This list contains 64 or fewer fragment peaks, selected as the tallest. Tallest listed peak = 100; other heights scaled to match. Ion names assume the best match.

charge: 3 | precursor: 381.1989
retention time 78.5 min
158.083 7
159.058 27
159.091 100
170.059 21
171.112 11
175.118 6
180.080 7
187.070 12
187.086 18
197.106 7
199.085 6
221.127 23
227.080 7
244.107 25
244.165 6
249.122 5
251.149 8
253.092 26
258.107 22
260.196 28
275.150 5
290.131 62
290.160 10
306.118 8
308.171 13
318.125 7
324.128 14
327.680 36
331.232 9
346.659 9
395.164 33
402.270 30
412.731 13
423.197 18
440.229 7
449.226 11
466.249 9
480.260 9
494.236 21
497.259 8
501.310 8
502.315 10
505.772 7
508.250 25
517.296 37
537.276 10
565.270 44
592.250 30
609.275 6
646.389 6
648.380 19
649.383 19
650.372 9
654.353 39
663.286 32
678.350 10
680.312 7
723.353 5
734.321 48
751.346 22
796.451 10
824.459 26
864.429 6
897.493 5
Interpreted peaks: [(260.196, "y2"), (331.232, "y3"), (402.270, "y4"), (517.296, "y5"), (654.353, "y6"), (327.680, "y6^2"), (824.459, "y8"), (412.731, "y8^2"), (505.772, "y9^2"), (318.125, "b2"), (497.259, "y9-NH3^2"), (290.131, "a2"), (258.107, "internal-DAA"), (308.171, "internal-GLH"), (324.128, "internal-HDA"), (395.164, "internal-HDAA"), (423.197, "internal-GLHD"), (159.091, "immonium W")]
Possible peptides:
- MWGLHDAAIK - near certain
Chemical formula: C52H80N14O13S
Calculated monoisotopic mass: 1140.5750 Da
Share of listed intensity explained: 44%
Cleavages seen: 7 of 9
Stretches of unproven order: G3-L4, I9-K10

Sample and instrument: The proteins underwent trypsin digestion. What were the spectra measured on? Q Exactive.